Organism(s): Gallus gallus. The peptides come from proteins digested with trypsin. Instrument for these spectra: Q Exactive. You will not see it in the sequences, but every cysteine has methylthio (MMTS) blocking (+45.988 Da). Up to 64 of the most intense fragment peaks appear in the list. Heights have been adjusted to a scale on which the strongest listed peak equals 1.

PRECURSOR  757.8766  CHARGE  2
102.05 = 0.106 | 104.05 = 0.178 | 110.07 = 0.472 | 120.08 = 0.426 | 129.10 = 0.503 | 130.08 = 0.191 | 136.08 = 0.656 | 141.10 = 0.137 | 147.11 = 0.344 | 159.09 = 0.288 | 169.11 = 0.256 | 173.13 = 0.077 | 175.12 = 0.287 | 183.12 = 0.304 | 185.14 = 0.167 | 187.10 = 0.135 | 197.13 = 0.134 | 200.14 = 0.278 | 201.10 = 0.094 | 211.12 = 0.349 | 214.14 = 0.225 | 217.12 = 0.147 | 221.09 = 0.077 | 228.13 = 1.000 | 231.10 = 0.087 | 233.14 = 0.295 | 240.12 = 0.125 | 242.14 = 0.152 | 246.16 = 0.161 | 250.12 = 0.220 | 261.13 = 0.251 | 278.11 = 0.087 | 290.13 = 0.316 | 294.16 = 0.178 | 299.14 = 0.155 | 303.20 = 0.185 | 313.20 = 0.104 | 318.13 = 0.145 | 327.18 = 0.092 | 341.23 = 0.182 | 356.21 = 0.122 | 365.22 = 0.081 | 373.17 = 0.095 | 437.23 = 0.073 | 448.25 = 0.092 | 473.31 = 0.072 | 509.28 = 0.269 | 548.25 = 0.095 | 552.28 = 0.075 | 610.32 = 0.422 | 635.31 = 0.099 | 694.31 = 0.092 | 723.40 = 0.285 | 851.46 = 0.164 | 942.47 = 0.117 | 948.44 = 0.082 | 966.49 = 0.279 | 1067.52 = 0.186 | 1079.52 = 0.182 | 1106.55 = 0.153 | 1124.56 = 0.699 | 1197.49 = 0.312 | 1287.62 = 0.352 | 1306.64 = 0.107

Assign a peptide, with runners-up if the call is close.
LNYGTDQLTGSAFK
Reliability: very strong

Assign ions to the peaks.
{"y3": 365.22, "y5": 509.28, "y6": 610.32, "y7": 723.40, "y8": 851.46, "y9": 966.49, "y10": 1067.52, "y11": 1124.56, "y12": 1287.62, "b2": 228.13, "y11-H2O": 1106.55, "y12-H2O++": 635.31, "a2": 200.14, "immonium F": 120.08, "immonium Y": 136.08}

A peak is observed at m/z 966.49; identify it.
Ion: y9. m/z: 966.49. Corresponds to the last 9 residues (DQLTGSAFK), charge 1+.